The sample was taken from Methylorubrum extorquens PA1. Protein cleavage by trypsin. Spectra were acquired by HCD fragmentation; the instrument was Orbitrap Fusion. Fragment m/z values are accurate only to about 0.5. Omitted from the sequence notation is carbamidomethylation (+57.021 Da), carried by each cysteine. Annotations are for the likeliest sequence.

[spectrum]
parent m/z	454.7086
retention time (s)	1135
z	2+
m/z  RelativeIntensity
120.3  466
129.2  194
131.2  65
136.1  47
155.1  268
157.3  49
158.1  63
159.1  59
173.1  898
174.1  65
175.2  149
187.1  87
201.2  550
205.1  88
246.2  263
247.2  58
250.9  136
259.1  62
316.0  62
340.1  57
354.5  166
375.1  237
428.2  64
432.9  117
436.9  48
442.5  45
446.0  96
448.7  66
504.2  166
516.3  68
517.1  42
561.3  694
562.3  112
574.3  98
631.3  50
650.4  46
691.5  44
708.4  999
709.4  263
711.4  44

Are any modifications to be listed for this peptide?
No, nothing to report.

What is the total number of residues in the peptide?
8 residues in total.

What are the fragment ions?
y6: 708.4
a2: 173.1
y5: 561.3
b2: 201.2
Imm-F: 120.3
y2: 246.2
y6 M+1: 709.4
y3: 375.1
y4: 504.2
y1: 175.2
y5 M+1: 562.3
precursor-H2O++: 446.0
b5-H2O: 516.3
y1-NH3: 158.1

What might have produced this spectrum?
AEFGEEAR, probability 99%

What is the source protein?
tRNA threonylcarbamoyladenosine biosynthesis protein TsaE (tsaE, A0AAX3WDT5), residues 159 to 166 (not unique: other genes encoding it, 1).